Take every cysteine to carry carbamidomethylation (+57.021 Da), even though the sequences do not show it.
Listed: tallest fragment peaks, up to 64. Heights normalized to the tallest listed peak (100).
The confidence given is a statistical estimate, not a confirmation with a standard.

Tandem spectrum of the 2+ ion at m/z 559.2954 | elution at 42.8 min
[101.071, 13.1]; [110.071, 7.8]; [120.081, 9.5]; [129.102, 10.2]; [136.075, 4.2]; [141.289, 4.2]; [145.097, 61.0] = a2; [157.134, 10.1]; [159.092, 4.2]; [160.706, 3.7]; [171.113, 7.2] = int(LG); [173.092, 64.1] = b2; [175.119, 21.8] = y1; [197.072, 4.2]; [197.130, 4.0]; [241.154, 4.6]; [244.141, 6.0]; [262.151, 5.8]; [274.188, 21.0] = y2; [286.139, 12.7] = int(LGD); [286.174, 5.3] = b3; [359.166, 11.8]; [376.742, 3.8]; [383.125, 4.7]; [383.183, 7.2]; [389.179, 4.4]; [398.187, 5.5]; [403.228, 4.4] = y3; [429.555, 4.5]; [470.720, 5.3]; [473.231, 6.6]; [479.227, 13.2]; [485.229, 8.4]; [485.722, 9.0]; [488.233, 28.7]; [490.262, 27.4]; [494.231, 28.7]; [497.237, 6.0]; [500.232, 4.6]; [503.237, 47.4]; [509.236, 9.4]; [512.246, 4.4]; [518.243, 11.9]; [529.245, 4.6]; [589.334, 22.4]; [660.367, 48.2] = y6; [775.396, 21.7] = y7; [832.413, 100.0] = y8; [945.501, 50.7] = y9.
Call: TALGDSVAEVR
Estimated confidence: 99%
Runners-up: -
Mass error: -1.1 ppm
Explained intensity: 53%
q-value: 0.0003
Precursor neutral mass: 1116.576 Da
Order taken from the database: T1-A2, S6-A8

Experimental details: The protease here was trypsin.